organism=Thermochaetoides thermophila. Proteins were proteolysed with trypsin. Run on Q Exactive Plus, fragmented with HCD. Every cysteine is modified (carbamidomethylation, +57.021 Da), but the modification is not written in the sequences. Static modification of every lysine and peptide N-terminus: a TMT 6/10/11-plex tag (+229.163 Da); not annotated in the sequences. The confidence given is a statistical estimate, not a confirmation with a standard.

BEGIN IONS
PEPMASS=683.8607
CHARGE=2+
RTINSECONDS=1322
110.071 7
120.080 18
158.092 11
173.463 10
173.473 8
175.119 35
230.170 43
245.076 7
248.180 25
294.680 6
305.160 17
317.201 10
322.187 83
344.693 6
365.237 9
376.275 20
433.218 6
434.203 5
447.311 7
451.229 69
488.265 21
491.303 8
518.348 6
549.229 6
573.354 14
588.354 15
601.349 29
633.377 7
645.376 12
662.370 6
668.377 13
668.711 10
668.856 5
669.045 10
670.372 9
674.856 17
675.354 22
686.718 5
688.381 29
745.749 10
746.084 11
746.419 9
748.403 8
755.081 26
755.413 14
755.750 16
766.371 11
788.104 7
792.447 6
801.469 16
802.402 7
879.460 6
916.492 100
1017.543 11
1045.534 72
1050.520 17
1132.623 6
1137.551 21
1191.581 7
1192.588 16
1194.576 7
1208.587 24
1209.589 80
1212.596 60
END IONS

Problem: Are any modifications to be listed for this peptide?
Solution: No, none.

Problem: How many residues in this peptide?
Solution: The peptide is 10 residues long.

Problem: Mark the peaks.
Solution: 175.119 -> y1 +R, 322.187 -> y2 +F, 451.229 -> y3 +E, 766.371 -> y6 +SLD, 879.460 -> y7 +I, 1050.520 -> y9 +GN, 317.201 -> b1 +S, 488.265 -> b3 +GN, 601.349 -> b4 +I, 688.381 -> b5 +S, 801.469 -> b6 +L, 916.492 -> b7 +D, 1045.534 -> b8 +E, 158.092 -> y1-NH3, 305.160 -> y2-NH3, 433.218 -> y3-H2O, 434.203 -> y3-NH3, 549.229 -> y4-NH3, 670.372 -> b5-H2O, 573.354 -> a4, 1017.543 -> a8, 674.856 -> parent-H2O++, 675.354 -> parent-NH3++, 245.076 -> internal-DE, 120.080 -> immonium F, 230.170 -> tag ion

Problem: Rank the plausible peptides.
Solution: SGNISLDEFR [0.99]
Further peaks fit a co-eluting peptide: GGTWGNANQWDDAAK (3+), giving 376.275 -> y1, 447.311 -> y2, 518.348 -> y3, 633.377 -> y4, 748.403 -> y5, 802.402 -> b6